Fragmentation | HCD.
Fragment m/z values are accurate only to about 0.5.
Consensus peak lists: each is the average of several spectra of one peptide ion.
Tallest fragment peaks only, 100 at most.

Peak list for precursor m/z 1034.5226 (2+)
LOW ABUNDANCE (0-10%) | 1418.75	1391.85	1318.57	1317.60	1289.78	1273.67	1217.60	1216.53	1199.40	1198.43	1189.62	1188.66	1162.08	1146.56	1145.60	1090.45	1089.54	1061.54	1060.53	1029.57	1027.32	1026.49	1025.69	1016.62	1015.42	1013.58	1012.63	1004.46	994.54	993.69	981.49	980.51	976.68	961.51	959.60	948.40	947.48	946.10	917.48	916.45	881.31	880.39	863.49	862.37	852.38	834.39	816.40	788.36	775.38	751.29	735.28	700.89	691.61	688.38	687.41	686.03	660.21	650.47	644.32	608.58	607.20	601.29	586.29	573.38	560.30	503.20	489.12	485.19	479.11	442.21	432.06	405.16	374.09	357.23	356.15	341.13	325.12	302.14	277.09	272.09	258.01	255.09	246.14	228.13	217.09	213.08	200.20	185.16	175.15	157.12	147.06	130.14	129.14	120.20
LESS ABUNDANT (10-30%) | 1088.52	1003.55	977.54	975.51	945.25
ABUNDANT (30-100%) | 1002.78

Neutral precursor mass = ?
Taking the proton mass 1.00728 off the m/z and then multiplying by 2 gives 2067.031 Da.

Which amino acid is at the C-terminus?
Lysine, symbol K.

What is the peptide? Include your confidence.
{"DRPFTASSIIGATTM[+15.9949]EQVK": 0.99}

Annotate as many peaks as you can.
1088.52 -> b10, 975.51 -> b9, 1025.69 -> parent-18^2, 976.68 -> b9 13C, 246.14 -> y2, 1089.54 -> b10 13C, 147.06 -> y1, 1216.53 -> b12, 129.14 -> y1-18, 255.09 -> b2-17, 1060.53 -> a10, 357.23 -> y3-17, 272.09 -> b2, 947.48 -> a9, 1217.60 -> b12 13C, 1317.60 -> b13, 980.51 -> y9, 862.37 -> b8, 1145.60 -> b11, 228.13 -> y2-18, 356.15 -> y3-18, 1318.57 -> b13 13C, 1146.56 -> b11 13C, 503.20 -> y4, 688.38 -> b6, 981.49 -> y9 13C, 1418.75 -> b14, 341.13 -> a3, 852.38 -> y7, 775.38 -> b7, 863.49 -> b8 13C, 660.21 -> a6, 751.29 -> y6, 485.19 -> y4-18